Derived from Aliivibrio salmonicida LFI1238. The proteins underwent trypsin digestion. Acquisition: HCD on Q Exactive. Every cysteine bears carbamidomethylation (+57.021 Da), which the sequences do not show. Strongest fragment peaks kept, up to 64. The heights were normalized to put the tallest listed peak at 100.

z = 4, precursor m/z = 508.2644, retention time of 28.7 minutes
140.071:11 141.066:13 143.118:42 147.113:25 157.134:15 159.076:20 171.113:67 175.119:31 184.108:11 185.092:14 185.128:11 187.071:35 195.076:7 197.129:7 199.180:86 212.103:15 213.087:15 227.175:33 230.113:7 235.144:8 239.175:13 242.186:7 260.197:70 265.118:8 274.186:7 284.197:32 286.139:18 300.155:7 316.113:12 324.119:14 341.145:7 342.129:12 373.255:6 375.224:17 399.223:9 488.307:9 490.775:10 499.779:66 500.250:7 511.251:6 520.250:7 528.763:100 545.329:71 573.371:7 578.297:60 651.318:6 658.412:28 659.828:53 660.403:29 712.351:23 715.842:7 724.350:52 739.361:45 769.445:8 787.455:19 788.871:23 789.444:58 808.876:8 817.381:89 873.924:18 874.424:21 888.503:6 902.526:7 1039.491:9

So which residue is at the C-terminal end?
Arginine, symbol R.

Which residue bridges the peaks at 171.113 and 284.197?
The gap comes to 113.084. The residue that fits is leucine or isoleucine (L/I), residue mass 113.084.

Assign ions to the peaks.
175.12	y1
712.35	y6
500.25	y8^2
528.76	y9^2
578.30	y10^2
659.83	y11^2
724.35	y12^2
788.87	y13^2
817.38	y14^2
873.92	y15^2
171.11	b2
284.20	b3
1039.49	y9-NH3
520.25	y9-NH3^2
651.32	y11-NH3^2
715.84	y12-NH3^2
808.88	y14-NH3^2
143.12	a2
157.13	int AL-CO
159.08	int GE-CO
185.13	int AL
187.07	int GE
199.18	int LL-CO
227.18	int LL
300.16	int LGE
316.11	int GEE
874.42	y15^2 iso1

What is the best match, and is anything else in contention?
VALLGEEYVGMRPTMHAR, 99%
Probable second peptide in the scan: QTELGLDLK [z=2] - y1 147.11, b2 230.11, y2 260.20, y3 375.22, y4 488.31, y5 545.33, y6 658.41, y7 787.46, y8 888.50